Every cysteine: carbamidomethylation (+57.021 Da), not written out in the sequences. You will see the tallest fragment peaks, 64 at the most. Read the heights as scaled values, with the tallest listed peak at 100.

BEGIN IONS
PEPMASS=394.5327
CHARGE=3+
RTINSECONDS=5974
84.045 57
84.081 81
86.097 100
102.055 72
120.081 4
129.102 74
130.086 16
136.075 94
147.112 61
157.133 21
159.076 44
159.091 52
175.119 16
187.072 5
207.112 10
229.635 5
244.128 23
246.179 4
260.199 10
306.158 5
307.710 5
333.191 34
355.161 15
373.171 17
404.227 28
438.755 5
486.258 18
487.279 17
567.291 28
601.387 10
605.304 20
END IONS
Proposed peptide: KDEIEYAWK
P(correct): 99%
Other possibilities: none
Error: -0.1 ppm
Intensity explained: 81%
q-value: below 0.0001
Protein's organism: Pseudomonas putida
Precursor neutral mass: 1180.576 Da
Order not fixed by the main ion series: K1-D2
Assignments: 84.045 (E-H2O immonium) | 84.081 (K-NH3 immonium) | 86.097 (L/I immonium) | 102.055 (E immonium) | 129.102 (y1-H2O) | 130.086 (y1-NH3) | 136.075 (Y immonium) | 147.112 (y1) | 159.091 (W immonium) | 244.128 (b2) | 333.191 (y2) | 355.161 (b3-H2O) | 373.171 (b3) | 404.227 (y3) | 486.258 (b4) | 567.291 (y4)

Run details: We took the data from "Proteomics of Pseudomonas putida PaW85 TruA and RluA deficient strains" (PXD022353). Species sampled: Pseudomonas putida KT2440. Experimental condition: strain: PaW85 (KT2440 isogenic); material: whole cells; genotype: rluA deletion; medium: M9 glucose + casamino acids; time: mid-log phase. Protease for the digest: trypsin. The experiment used LTQ Orbitrap XL as its mass spectrometer.